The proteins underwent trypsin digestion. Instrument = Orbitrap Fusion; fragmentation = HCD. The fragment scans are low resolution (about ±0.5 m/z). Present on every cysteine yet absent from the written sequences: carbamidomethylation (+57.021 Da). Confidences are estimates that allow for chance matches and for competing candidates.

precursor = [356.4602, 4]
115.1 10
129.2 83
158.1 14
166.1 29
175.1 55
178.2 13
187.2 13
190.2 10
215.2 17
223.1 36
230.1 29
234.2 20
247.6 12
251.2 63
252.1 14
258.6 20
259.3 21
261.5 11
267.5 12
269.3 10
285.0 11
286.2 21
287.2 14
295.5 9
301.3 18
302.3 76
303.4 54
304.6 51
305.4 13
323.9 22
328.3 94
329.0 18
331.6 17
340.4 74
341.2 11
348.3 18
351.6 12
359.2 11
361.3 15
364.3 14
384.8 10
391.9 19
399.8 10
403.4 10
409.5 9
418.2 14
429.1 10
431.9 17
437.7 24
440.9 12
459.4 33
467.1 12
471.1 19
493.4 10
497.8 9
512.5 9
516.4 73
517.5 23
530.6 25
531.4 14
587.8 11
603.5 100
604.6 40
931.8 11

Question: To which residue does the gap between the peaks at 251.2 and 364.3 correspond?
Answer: Between the peaks lies a gap of 113.1, matching leucine or isoleucine (L/I), for which the residue mass is 113.1.

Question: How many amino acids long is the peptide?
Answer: The peptide has 14 residues.

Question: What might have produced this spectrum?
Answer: IHLKGGDVSGGVKR [confident, 99%]

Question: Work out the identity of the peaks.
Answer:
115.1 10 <?>
129.2 83 <?>
158.1 14 <?>
166.1 29 <?>
175.1 55 <y1+>
178.2 13 <?>
187.2 13 <?>
190.2 10 <?>
215.2 17 <?>
223.1 36 <a2+>
230.1 29 <?>
234.2 20 <?>
247.6 12 <?>
251.2 63 <b2+>
252.1 14 <?>
258.6 20 <?>
259.3 21 <?>
261.5 11 <?>
267.5 12 <?>
269.3 10 <?>
285.0 11 <?>
286.2 21 <?>
287.2 14 <?>
295.5 9 <?>
301.3 18 <?>
302.3 76 <y6++>
303.4 54 <?>
304.6 51 <?>
305.4 13 <?>
323.9 22 <?>
328.3 94 <?>
329.0 18 <?>
331.6 17 <?>
340.4 74 <?>
341.2 11 <?>
348.3 18 <?>
351.6 12 <?>
359.2 11 <?>
361.3 15 <b7++>
364.3 14 <b3+>
384.8 10 <?>
391.9 19 <y12+++>
399.8 10 <?>
403.4 10 <?>
409.5 9 <y8++>
418.2 14 <?>
429.1 10 <?>
431.9 17 <?>
437.7 24 <y9++ or y13+++>
440.9 12 <?>
459.4 33 <y4+>
467.1 12 <?>
471.1 19 <?>
493.4 10 <?>
497.8 9 <?>
512.5 9 <?>
516.4 73 <y5+>
517.5 23 <y5+ iso1>
530.6 25 <y11++>
531.4 14 <?>
587.8 11 <?>
603.5 100 <y6+>
604.6 40 <y6+ iso1>
931.8 11 <?>

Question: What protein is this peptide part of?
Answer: Transaldolase (tal, A0AAX3WE21), residues 917 to 930.

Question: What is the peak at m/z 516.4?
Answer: Identity of m/z 516.4: y5+ - the last 5 residues (GGVKR), charge 1+.

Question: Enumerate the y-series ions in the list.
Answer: y1, y4, y5, y6, y8, y11 and y12.